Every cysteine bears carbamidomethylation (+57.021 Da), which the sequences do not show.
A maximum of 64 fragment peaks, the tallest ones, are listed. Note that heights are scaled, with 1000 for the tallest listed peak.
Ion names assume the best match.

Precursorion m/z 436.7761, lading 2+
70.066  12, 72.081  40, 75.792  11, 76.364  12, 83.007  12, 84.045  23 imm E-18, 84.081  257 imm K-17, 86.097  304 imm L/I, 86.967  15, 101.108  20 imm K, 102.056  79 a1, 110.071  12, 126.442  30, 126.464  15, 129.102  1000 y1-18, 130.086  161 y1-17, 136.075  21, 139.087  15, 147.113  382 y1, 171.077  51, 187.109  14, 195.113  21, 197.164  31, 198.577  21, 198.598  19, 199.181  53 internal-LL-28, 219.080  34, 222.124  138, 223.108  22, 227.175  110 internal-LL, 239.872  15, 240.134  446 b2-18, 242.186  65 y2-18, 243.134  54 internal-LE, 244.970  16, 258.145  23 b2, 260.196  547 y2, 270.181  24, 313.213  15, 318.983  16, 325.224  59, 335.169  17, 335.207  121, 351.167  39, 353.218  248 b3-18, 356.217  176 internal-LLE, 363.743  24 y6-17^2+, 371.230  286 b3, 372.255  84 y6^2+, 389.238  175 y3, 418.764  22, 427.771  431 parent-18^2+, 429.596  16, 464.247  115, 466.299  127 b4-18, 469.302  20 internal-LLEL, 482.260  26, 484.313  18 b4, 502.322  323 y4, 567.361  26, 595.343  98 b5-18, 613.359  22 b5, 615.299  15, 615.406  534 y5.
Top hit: EKLLELK
Certainty: firm, 99%
Other possibilities: none in contention
Modifications: none | Calculated monoisotopic mass: 871.5379 Da | Error: -0.3 ppm | Share of listed intensity explained: 85% | Cleavages seen: 6 of 6 | Source protein: ATPase inhibitor, mitochondrial (SMACR_00626, A0A8S8ZYI3) | Protein positions: 60-66 | Organism: Sordaria macrospora | Order not shown by the fragments: none

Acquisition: Taxonomy: Sordaria macrospora. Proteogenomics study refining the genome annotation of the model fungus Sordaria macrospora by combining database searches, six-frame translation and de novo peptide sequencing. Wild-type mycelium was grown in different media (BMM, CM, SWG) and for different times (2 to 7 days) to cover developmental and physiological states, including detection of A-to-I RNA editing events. Recorded for this sample: strain: R19027 (wild type); genotype: wild type; genome: PRJNA391581; material: mycelium; time: 7 days; medium: BMM liquid medium; method: trypsin digestion, pH 8. enzyme=trypsin.